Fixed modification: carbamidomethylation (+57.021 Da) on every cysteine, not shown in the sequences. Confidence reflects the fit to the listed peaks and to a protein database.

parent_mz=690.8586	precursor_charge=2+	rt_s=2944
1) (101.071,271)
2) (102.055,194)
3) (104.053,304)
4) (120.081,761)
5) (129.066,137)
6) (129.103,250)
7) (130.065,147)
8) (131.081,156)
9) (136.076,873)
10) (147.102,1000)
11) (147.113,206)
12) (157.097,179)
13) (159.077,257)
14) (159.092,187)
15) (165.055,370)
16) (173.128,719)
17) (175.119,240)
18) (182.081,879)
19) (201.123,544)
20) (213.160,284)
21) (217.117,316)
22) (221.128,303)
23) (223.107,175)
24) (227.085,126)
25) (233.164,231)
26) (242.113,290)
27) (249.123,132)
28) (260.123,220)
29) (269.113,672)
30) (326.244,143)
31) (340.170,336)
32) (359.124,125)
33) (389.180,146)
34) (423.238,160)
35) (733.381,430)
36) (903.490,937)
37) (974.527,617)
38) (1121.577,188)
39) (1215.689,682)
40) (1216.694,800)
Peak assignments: y_1+ (175.119), y_6+ (733.381), y_8+ (903.490), y_9+ (974.527), y_10+ (1121.577), b_2+ (159.077), b_3+ (260.123), b_3-H2O+ (242.113), b_4-H2O+ (389.180), a_2+ (131.081), E immonium (102.055), F immonium (120.081)
Match: SATFAGINLETTR [almost certain, 99%]
PTMs: none
Elemental formula: C59H97N17O21
Bonds covered: 6 of 12
Residues whose order the peaks leave open: S1-A2, G6-I7, N8-T12

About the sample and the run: Proteolytic enzyme: trypsin. Mass spectrometer Q Exactive HF, fragmentation HCD.